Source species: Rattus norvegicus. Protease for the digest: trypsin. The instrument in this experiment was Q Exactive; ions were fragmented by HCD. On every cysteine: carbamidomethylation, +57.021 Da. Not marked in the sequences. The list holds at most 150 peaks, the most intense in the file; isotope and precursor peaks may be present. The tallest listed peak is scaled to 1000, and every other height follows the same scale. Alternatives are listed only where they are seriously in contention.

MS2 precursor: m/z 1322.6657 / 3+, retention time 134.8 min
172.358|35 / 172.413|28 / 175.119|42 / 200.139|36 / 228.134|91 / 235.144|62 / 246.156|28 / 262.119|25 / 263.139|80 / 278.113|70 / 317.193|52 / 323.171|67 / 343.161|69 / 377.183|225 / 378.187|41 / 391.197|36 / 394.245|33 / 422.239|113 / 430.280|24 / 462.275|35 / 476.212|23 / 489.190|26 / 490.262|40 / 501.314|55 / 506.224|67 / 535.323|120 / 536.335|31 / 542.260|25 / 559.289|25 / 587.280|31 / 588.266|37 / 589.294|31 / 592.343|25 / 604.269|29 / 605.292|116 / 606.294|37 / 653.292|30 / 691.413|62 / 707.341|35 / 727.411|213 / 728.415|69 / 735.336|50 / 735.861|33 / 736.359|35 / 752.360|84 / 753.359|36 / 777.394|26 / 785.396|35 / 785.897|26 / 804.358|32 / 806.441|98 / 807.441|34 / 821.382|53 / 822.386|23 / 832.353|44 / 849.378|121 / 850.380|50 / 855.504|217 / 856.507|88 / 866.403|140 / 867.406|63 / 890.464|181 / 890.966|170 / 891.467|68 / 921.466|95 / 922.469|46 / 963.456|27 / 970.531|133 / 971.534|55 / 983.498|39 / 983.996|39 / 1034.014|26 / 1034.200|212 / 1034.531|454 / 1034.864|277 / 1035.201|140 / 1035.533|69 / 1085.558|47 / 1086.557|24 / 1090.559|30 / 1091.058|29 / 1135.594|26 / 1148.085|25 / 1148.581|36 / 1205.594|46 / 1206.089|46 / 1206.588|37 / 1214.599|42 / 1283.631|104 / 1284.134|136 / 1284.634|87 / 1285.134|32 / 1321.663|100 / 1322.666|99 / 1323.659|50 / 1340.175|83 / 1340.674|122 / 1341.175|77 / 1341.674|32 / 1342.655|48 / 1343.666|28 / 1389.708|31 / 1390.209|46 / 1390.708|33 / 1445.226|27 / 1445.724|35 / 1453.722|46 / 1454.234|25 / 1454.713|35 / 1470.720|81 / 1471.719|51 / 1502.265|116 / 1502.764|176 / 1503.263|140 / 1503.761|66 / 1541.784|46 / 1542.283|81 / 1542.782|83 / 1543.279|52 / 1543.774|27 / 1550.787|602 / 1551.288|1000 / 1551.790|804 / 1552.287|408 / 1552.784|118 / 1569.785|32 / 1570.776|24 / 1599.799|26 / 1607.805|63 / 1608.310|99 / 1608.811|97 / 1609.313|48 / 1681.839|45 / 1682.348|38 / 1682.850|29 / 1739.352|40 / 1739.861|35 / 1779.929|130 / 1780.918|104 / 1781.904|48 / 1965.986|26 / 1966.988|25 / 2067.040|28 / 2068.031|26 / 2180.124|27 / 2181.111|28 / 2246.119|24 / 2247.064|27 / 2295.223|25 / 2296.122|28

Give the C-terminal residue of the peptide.
Arginine, symbol R.

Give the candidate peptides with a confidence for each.
VYNLDFNPPQVLGVDDITGEPLVQQEDDKPEALAAR
Probability correct: 0.99
Competing matches: n/a

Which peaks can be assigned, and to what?
175.119,y1
246.156,y2
317.193,y3
430.280,y4
501.314,y5
727.411,y7
855.504,y8
970.531,y9
1085.558,y10
1214.599,y11
1342.655,y12
1470.720,y13
735.861,y13++
1569.785,y14
785.396,y14++
1779.929,y16
890.464,y16++
1965.986,y18
983.498,y18++
2067.040,y19
1034.014,y19++
2180.124,y20
1090.559,y20++
1148.085,y21++
1205.594,y22++
1283.631,y24++
1340.175,y25++
1389.708,y26++
1502.265,y28++
1550.787,y29++
1607.805,y30++
263.139,b2
377.183,b3
490.262,b4
605.292,b5
752.360,b6
866.403,b7
963.456,b8
1445.226,y27-NH3++
1541.784,y29-H2O++
587.280,b5-H2O
588.266,b5-NH3
735.336,b6-NH3
849.378,b7-NH3
235.144,a2
1322.666,prec+++
200.139,int(NL-CO)
228.134,int(NL)
262.119,int(FN)
278.113,int(YN)
323.171,int(PPQ)
343.161,int(NLD)
391.197,int(YNL)
422.239,int(PPQV)
506.224,int(YNLD)
535.323,int(PPQVL)
592.343,int(PPQVLG)
378.187,b3 isotope
606.294,b5 isotope
728.415,y7 isotope
736.359,y13++ isotope
753.359,b6 isotope
785.897,y14++ isotope
850.380,b7-NH3 isotope
856.507,y8 isotope
867.406,b7 isotope
890.966,y16++ isotope
891.467,y16++ 2nd isotope
971.534,y9 isotope
983.996,y18++ isotope
1086.557,y10 isotope
1091.058,y20++ isotope
1148.581,y21++ isotope
1206.089,y22++ isotope
1206.588,y22++ 2nd isotope
1284.134,y24++ isotope
1284.634,y24++ 2nd isotope
1285.134,y24++ 3rd isotope
1340.674,y25++ isotope
1341.175,y25++ 2nd isotope
1341.674,y25++ 3rd isotope
1343.666,y12 isotope
1390.209,y26++ isotope
1390.708,y26++ 2nd isotope
1445.724,y27-NH3++ isotope
1471.719,y13 isotope
1502.764,y28++ isotope
1503.263,y28++ 2nd isotope
1503.761,y28++ 3rd isotope
1542.283,y29-H2O++ isotope
1542.782,y29-H2O++ 2nd isotope
1543.279,y29-H2O++ 3rd isotope
1551.288,y29++ isotope
1551.790,y29++ 2nd isotope
1552.287,y29++ 3rd isotope
1570.776,y14 isotope
1608.310,y30++ isotope
1608.811,y30++ 2nd isotope
1609.313,y30++ 3rd isotope
1780.918,y16 isotope
1966.988,y18 isotope
2068.031,y19 isotope
2181.111,y20 isotope

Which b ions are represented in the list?
b2, b3, b4, b5, b6, b7 and b8.

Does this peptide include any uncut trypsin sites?
None were missed.

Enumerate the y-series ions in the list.
y1, y2, y3, y4, y5, y7, y8, y9, y10, y11, y12, y13, y14, y16, y18, y19, y20, y21, y22, y24, y25, y26, y28, y29 and y30.